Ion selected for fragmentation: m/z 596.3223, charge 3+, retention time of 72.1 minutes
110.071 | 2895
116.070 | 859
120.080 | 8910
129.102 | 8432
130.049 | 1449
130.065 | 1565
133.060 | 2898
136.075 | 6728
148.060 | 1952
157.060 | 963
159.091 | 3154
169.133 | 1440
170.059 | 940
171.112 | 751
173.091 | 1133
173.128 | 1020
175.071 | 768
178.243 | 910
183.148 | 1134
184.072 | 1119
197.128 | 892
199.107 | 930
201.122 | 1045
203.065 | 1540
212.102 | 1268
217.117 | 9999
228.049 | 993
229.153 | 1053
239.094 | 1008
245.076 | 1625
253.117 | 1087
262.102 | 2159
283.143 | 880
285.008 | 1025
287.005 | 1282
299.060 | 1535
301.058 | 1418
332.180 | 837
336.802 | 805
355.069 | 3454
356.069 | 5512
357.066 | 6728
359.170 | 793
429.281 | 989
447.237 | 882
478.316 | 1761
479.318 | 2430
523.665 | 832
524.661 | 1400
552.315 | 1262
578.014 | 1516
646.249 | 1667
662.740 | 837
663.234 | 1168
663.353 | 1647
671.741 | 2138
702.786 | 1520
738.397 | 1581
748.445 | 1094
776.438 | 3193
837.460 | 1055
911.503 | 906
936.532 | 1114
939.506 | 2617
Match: KYFLWVVKFNSLNE
Est. probability: 0.90
Competing matches: none close
Mods: none | Formula: C88H127N19O21 | Backbone bonds with an ion: 6 of 13 | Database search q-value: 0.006 | Protein's organism: Homo sapiens | Precursor neutral mass: 1785.945 Da | Stretches of unproven order: K1-L4, K8-L12
Peak annotations:
m/z 148.060: y1
m/z 262.102: y2
m/z 552.315: b4
m/z 738.397: b5
m/z 837.460: b6
m/z 936.532: b7
m/z 130.049: y1-H2O
m/z 245.076: y2-NH3
m/z 447.237: internal FLW
m/z 120.080: imm F
m/z 136.075: imm Y
m/z 159.091: imm W

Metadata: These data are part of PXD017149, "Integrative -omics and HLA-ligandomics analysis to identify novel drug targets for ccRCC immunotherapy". organism=Homo sapiens. Conditions of this sample: material: tumor tissue; clinical group: clear cell renal cell carcinoma; extract: HLA class II peptides (Tü39 and L243 immunoprecipitation). Digestion: none; peptides measured without protease treatment. Acquisition details: instrument LTQ Orbitrap, fragmentation HCD.